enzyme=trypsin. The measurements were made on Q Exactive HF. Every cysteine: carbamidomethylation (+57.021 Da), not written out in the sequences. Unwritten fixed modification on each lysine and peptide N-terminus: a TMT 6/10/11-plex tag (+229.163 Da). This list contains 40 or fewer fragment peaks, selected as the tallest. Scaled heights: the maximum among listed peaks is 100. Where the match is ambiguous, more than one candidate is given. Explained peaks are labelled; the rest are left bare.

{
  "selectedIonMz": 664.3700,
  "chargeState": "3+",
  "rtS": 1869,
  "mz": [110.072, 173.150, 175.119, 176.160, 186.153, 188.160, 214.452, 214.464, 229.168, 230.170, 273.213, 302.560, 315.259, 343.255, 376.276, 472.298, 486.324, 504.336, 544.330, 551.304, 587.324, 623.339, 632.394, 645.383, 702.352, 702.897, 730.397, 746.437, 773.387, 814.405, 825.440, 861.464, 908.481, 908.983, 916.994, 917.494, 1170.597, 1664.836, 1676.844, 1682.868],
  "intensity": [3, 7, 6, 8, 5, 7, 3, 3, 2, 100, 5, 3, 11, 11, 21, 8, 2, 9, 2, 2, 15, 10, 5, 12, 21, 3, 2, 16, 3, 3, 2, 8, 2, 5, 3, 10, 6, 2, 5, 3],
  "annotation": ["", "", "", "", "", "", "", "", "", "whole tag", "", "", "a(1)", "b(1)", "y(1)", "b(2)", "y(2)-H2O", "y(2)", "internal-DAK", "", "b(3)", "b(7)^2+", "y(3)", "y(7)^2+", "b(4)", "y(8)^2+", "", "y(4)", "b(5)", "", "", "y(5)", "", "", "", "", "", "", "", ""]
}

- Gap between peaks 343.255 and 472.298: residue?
  Delta = 129.043; match: glutamate (E) (residue mass 129.043).

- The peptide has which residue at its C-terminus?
  Lysine, symbol K.

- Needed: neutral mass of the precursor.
  Using (m/z − 1.00728) × 3, the mass is 1990.088 Da.

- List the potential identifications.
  {"LEDDAKDNQQK": "90%"}

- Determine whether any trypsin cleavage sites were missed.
  The chain stayed uncut after K6, which makes 1.

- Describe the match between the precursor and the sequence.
  That is an error of -2.9 ppm, since the calculated m/z is 664.3719.